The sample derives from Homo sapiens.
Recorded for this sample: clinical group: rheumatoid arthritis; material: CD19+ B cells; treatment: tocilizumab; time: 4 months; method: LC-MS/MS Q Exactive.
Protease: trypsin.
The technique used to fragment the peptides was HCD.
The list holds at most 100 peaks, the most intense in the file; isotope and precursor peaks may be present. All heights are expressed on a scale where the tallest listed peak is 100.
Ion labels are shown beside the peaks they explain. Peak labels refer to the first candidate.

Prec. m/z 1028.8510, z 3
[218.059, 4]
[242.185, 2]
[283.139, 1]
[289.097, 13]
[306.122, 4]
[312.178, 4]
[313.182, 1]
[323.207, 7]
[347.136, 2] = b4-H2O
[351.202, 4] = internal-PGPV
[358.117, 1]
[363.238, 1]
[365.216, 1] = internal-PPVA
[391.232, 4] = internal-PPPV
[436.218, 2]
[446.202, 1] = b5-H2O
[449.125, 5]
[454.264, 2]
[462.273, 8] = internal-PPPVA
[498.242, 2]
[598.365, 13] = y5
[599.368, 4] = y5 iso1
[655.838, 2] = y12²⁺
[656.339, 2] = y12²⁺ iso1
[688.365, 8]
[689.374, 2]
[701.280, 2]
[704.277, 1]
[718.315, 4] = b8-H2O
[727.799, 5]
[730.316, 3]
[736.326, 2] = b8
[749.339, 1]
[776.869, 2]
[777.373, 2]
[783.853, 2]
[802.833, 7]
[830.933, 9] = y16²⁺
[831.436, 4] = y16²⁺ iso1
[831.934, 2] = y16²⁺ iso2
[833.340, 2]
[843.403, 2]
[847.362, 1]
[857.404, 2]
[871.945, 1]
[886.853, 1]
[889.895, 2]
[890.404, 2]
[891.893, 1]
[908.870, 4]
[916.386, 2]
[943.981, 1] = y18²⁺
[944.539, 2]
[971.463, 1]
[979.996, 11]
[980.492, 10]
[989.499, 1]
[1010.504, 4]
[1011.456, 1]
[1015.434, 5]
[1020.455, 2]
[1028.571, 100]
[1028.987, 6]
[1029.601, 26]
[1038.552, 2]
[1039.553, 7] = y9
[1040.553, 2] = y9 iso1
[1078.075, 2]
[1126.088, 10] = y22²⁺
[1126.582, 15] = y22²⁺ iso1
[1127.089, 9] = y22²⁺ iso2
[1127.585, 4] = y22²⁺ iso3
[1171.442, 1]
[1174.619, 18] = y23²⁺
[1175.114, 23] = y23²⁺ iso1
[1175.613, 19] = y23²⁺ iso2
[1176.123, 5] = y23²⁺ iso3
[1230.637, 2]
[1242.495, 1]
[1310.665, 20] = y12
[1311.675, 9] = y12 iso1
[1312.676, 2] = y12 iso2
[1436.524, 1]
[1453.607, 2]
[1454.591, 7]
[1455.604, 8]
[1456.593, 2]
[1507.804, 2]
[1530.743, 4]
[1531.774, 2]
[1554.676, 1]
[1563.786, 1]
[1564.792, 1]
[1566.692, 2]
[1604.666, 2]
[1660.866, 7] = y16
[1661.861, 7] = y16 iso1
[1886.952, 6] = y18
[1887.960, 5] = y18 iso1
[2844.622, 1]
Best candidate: YGGSVGSQPPPVAPEPGPVPSSPSQEPPTKR picked at isotope +1
Certainty: 90%
Elemental formula: C136H211N37O45; Theoretical neutral mass: 3082.5360 Da; Matched intensity: 42%; Cleavages seen: 7 of 30; Protein: UBX domain-containing protein 1 (UBXN1, Q04323); Observed mass: 3083.531 Da (M+1 peak)